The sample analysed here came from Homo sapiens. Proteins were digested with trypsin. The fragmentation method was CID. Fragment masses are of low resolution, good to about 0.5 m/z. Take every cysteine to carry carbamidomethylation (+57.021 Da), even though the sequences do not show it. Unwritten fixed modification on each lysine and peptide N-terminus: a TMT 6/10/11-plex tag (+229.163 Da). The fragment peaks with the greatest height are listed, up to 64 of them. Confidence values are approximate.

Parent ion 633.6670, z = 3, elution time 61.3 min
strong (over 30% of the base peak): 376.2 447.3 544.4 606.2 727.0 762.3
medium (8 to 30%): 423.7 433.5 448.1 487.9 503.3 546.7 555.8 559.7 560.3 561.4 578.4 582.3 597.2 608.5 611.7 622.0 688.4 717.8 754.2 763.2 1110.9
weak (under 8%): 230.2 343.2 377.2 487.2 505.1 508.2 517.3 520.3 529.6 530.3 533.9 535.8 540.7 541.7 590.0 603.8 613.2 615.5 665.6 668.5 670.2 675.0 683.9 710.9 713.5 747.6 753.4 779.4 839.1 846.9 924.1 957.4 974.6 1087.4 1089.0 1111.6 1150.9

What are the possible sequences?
{"DDDFTTWTQLAK": 0.99}

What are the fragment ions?
| m/z | ion |
|---|---|
| 376.2 | y_1 |
| 377.2 | y_1 M+1 |
| 447.3 | y_2 |
| 546.7 | b_7-18^2+ |
| 555.8 | b_7^2+ |
| 560.3 | y_3 |
| 597.2 | b_8-18^2+ |
| 606.2 | b_8^2+ |
| 688.4 | y_4 |
| 717.8 | b_10-18^2+ |
| 727.0 | b_10^2+ |
| 762.3 | b_11^2+ |

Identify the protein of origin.
Protein O-linked-mannose beta-1,2-N-acetylglucosaminyltransferase 1 (POMGNT1, Q8WZA1), residues 584 to 595.

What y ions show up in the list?
y1, y2, y3 and y4.

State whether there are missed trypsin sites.
No missed cleavages.

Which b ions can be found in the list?
b7, b8, b10 and b11.